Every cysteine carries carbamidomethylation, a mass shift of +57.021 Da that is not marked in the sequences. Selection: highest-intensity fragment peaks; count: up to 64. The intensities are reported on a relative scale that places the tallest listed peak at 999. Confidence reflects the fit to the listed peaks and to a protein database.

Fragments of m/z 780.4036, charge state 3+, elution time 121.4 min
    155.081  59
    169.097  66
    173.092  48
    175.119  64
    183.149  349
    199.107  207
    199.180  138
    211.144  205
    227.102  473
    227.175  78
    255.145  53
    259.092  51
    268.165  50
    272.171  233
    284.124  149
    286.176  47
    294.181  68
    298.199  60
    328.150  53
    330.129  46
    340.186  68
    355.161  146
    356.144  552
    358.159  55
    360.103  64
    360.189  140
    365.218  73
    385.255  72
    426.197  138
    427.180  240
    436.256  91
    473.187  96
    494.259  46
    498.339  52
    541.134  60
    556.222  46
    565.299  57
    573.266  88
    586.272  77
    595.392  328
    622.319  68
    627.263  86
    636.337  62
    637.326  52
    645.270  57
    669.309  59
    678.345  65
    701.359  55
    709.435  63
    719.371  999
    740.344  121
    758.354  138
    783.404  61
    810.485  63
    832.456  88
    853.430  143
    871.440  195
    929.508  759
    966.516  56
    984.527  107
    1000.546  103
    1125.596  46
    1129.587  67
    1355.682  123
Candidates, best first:
- LLDDELTALPEEAPLPGEAAFK, near certain
PTMs: none | Error: -2.3 ppm | Matched intensity: 79% | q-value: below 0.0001 | Protein match: Alanine--tRNA ligase (alaS, Q5LRU1) | Location: 368-389 | Organism: Ruegeria pomeroyi | Observed mass: 2338.189 Da | Order taken from the database: D3-E5, L6-A8, P10-E11, F21-K22
Interpreted peaks:
719.37: y7
929.51: y9
356.14: int. PEE
227.10: int. PE
183.15: int. LP-CO
427.18: int. PEEA
199.11: int. PE-CO
211.14: int. LP
871.44: b8
284.12: int. PGE
355.16: int. PGEA
853.43: b8-H2O
360.19: y7++
199.18: a2
426.20: int. PGEAA
1355.68: y13
984.53: b9
1000.55: y10
473.19: int. LDDE
436.26: y4
832.46: y8
573.27: int. PGEAAF
227.18: b2
586.27: b5
365.22: y3
294.18: y2
622.32: y6
340.19: int. LPE
1129.59: y11
169.10: int. AP
678.35: y13++
360.10: int. DDE
155.08: int. PG
565.30: y5
966.52: b9-H2O
358.16: int. DEL
701.36: y7-H2O
259.09: int. EE
268.17: int. LPG
173.09: int. TA
286.18: int. LTA
330.13: int. EEA
494.26: int. PLPGE

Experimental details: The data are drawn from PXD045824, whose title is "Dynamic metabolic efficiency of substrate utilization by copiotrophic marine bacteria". Species listed for the study: Alteromonas macleodii and Ruegeria pomeroyi DSS-3. The sample: strain: DSS-3; material: cells; medium: acetate. Proteolysis was carried out with trypsin. Run on Orbitrap Fusion.